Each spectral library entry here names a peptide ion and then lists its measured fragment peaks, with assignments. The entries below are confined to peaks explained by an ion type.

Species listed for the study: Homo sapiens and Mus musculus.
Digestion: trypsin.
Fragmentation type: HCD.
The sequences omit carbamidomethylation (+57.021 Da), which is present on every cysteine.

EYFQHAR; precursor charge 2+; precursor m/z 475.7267
productMz: 658.345 | abundance: 1.000 | assignment: y5; productMz: 511.273 | abundance: 0.426 | assignment: y4; productMz: 466.728 | abundance: 0.325 | assignment: precursor-H2O++; productMz: 383.214 | abundance: 0.544 | assignment: y3
productMz: 293.110 | abundance: 0.167 | assignment: b2; productMz: 265.117 | abundance: 0.823 | assignment: a2; productMz: 246.156 | abundance: 0.276 | assignment: y2; productMz: 175.119 | abundance: 0.459 | assignment: y1
productMz: 136.076 | abundance: 0.471 | assignment: Y immonium; productMz: 120.081 | abundance: 0.931 | assignment: F immonium; productMz: 110.071 | abundance: 0.448 | assignment: H immonium
Confidence: very high

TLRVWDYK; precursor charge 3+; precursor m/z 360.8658
productMz: 771.411 | abundance: 0.042 | assignment: b6; productMz: 710.349 | abundance: 0.037 | assignment: y5; productMz: 611.282 | abundance: 0.060 | assignment: y4; productMz: 557.283 | abundance: 0.460 | assignment: int. RVWD
productMz: 555.341 | abundance: 0.039 | assignment: int. LRVW; productMz: 490.271 | abundance: 0.367 | assignment: y7++; productMz: 481.264 | abundance: 0.036 | assignment: y7-H2O++; productMz: 470.309 | abundance: 0.052 | assignment: b4
productMz: 452.298 | abundance: 0.035 | assignment: b4-H2O; productMz: 433.729 | abundance: 0.190 | assignment: y6++; productMz: 425.202 | abundance: 0.127 | assignment: y3; productMz: 371.241 | abundance: 0.115 | assignment: b3
productMz: 353.229 | abundance: 0.058 | assignment: b3-H2O; productMz: 310.176 | abundance: 1.000 | assignment: y2; productMz: 302.114 | abundance: 0.048 | assignment: int. WD; productMz: 297.632 | abundance: 0.036 | assignment: y4-NH3++
productMz: 293.151 | abundance: 0.046 | assignment: y2-NH3; productMz: 292.165 | abundance: 0.073 | assignment: y2-H2O; productMz: 270.193 | abundance: 0.041 | assignment: int. LR; productMz: 215.140 | abundance: 0.045 | assignment: b2
productMz: 187.144 | abundance: 0.557 | assignment: a2; productMz: 186.124 | abundance: 0.046 | assignment: b3++; productMz: 159.091 | abundance: 0.233 | assignment: W immonium; productMz: 147.113 | abundance: 0.633 | assignment: y1
productMz: 136.076 | abundance: 0.486 | assignment: Y immonium; productMz: 130.086 | abundance: 0.328 | assignment: y1-NH3; productMz: 129.102 | abundance: 0.549 | assignment: y1-H2O
Confidence: very high

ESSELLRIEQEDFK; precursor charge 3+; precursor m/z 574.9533
productMz: 908.439 | abundance: 0.112 | assignment: y7; productMz: 797.409 | abundance: 0.322 | assignment: y13++; productMz: 753.893 | abundance: 0.523 | assignment: y12++; productMz: 744.888 | abundance: 0.080 | assignment: y12-H2O++
productMz: 710.377 | abundance: 0.345 | assignment: y11++; productMz: 701.372 | abundance: 0.216 | assignment: y11-H2O++; productMz: 666.308 | abundance: 0.120 | assignment: y5; productMz: 649.285 | abundance: 0.068 | assignment: y5-NH3
productMz: 645.856 | abundance: 0.819 | assignment: y10++; productMz: 637.349 | abundance: 0.056 | assignment: y10-NH3++; productMz: 589.313 | abundance: 0.761 | assignment: y9++; productMz: 538.248 | abundance: 0.083 | assignment: y4
productMz: 532.771 | abundance: 0.242 | assignment: y8++; productMz: 524.264 | abundance: 0.058 | assignment: y8-NH3++; productMz: 415.145 | abundance: 0.168 | assignment: b4-H2O; productMz: 409.208 | abundance: 0.099 | assignment: y3
productMz: 383.278 | abundance: 0.051 | assignment: int. LLR; productMz: 330.167 | abundance: 0.050 | assignment: int. SEL; productMz: 294.181 | abundance: 1.000 | assignment: y2; productMz: 286.103 | abundance: 0.099 | assignment: b3-H2O
productMz: 276.172 | abundance: 0.070 | assignment: y2-H2O; productMz: 217.082 | abundance: 0.373 | assignment: b2; productMz: 199.071 | abundance: 0.458 | assignment: b2-H2O; productMz: 189.087 | abundance: 0.296 | assignment: a2
productMz: 147.113 | abundance: 0.546 | assignment: y1; productMz: 130.086 | abundance: 0.241 | assignment: y1-NH3; productMz: 129.102 | abundance: 0.448 | assignment: y1-H2O; productMz: 120.081 | abundance: 0.370 | assignment: F immonium
Confidence: very high

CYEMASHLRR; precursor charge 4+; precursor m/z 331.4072
productMz: 500.262 | abundance: 0.087 | assignment: y8++; productMz: 491.256 | abundance: 0.104 | assignment: y8-H2O++; productMz: 453.143 | abundance: 0.350 | assignment: b3; productMz: 435.737 | abundance: 0.199 | assignment: y7++
productMz: 427.282 | abundance: 0.058 | assignment: y3-NH3; productMz: 370.219 | abundance: 1.000 | assignment: y6++; productMz: 361.710 | abundance: 0.083 | assignment: y6-NH3++; productMz: 361.216 | abundance: 0.118 | assignment: y6-H2O++
productMz: 334.701 | abundance: 0.471 | assignment: y5++; productMz: 326.188 | abundance: 0.087 | assignment: y5-NH3++; productMz: 325.699 | abundance: 0.033 | assignment: y5-H2O++; productMz: 324.101 | abundance: 0.219 | assignment: b2
productMz: 296.105 | abundance: 0.234 | assignment: a2; productMz: 291.187 | abundance: 0.155 | assignment: y4++; productMz: 282.671 | abundance: 0.098 | assignment: y4-NH3++; productMz: 225.097 | abundance: 0.041 | assignment: int. SH
productMz: 223.471 | abundance: 0.029 | assignment: y5+++; productMz: 222.656 | abundance: 0.037 | assignment: y3++; productMz: 175.119 | abundance: 0.225 | assignment: y1; productMz: 136.075 | abundance: 0.348 | assignment: Y immonium
productMz: 133.043 | abundance: 0.098 | assignment: a1; productMz: 112.087 | abundance: 0.060 | assignment: R-NH3 immonium; productMz: 110.071 | abundance: 0.100 | assignment: H immonium
Confidence: very high